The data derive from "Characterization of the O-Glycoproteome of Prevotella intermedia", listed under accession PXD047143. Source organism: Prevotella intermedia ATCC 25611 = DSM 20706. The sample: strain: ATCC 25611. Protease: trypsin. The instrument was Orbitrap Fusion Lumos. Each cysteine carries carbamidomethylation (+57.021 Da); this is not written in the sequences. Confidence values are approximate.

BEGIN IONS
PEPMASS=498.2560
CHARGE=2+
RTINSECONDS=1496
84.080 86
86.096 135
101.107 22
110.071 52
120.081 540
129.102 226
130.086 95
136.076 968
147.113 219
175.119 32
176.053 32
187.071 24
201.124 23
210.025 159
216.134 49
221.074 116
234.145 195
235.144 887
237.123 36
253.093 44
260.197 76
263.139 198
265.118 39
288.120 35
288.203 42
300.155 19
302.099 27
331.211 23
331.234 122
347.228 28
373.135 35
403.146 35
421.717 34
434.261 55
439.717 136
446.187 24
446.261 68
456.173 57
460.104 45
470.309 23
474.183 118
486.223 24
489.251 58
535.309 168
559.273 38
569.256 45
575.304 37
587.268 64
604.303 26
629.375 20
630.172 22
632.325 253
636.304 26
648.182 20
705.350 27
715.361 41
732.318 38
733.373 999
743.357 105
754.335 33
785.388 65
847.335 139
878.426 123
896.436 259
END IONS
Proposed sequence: VYTGEDALK
Reliability: 99%
Could also be: -
Modifications: none
Error: +0.3 ppm
Share of listed intensity explained: 67%
Neutral mass: 994.497 Da
Termini: one end was not made by the enzyme
Residues whose order the peaks leave open: none
Peak identities: 147.113 is y1 +K | 260.197 is y2 +L | 331.234 is y3 +A | 446.261 is y4 +D | 575.304 is y5 +E | 632.325 is y6 +G | 733.373 is y7 +T | 896.436 is y8 +Y | 263.139 is b2 +VY | 129.102 is y1-H2O | 130.086 is y1-NH3 | 715.361 is y7-H2O | 878.426 is y8-H2O | 439.717 is y8-H2O 2+ | 235.144 is a2 | 489.251 is p-H2O 2+ | 187.071 is int. GE | 237.123 is int. YT-CO | 265.118 is int. YT | 288.120 is int. TGE | 300.155 is int. DAL | 302.099 is int. GED | 373.135 is int. GEDA | 403.146 is int. TGED | 84.080 is immonium K-NH3 | 86.096 is immonium L/I | 101.107 is immonium K | 136.076 is immonium Y